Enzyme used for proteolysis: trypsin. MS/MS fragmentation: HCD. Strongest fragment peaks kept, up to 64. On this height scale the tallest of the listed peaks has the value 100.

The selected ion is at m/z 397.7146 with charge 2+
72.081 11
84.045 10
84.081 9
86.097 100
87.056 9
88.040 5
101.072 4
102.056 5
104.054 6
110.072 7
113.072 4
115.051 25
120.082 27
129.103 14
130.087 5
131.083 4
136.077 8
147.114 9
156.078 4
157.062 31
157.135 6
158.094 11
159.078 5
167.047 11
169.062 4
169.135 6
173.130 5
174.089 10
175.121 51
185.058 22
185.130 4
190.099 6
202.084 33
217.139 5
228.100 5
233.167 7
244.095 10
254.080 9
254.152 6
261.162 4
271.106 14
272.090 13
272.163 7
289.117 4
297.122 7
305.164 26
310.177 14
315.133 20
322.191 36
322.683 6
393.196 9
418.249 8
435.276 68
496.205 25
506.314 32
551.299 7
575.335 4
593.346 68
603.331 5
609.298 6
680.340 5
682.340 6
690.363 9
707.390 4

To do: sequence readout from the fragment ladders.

Precursor m/z 397.7146 at 2+ works out to 793.415 Da neutral mass.

For the y series, read from the C-terminus and start from water plus a proton (19.018):
y1 175.121: +156.103 = R
y2 322.191: +147.070 = F
y3 435.276: +113.085 = L/I
y4 506.314: +71.038 = A
y5 593.346: +87.032 = S
y6 707.390: +114.044 = N
How far from the last y ion to MH+? 87.03 = S

b series from the N-terminal end, starting value H+ (1.007):
b2 202.084: +201.077 = a gap (could be N + S, in either order)
b3 289.117: +87.033 = S

SNSALFR, calculated mass 793.408 Da, is the peptide that was matched. The ladders do not distinguish L from I.

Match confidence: confident
What each peak is: {"175.121": "y1", "322.191": "y2", "435.276": "y3", "506.314": "y4", "593.346": "y5", "707.390": "y6", "202.084": "b2", "289.117": "b3", "158.094": "y1-NH3", "305.164": "y2-NH3", "418.249": "y3-NH3", "575.335": "y5-H2O", "690.363": "y6-NH3", "185.058": "b2-NH3", "271.106": "b3-H2O", "272.090": "b3-NH3", "174.089": "a2", "131.083": "int. SA-CO", "157.135": "int. AL-CO", "159.078": "int. SA", "185.130": "int. AL", "233.167": "int. LF-CO", "254.152": "int. SAL-H2O", "261.162": "int. LF", "272.163": "int. SAL", "86.097": "L/I immonium", "87.056": "N immonium", "120.082": "F immonium"}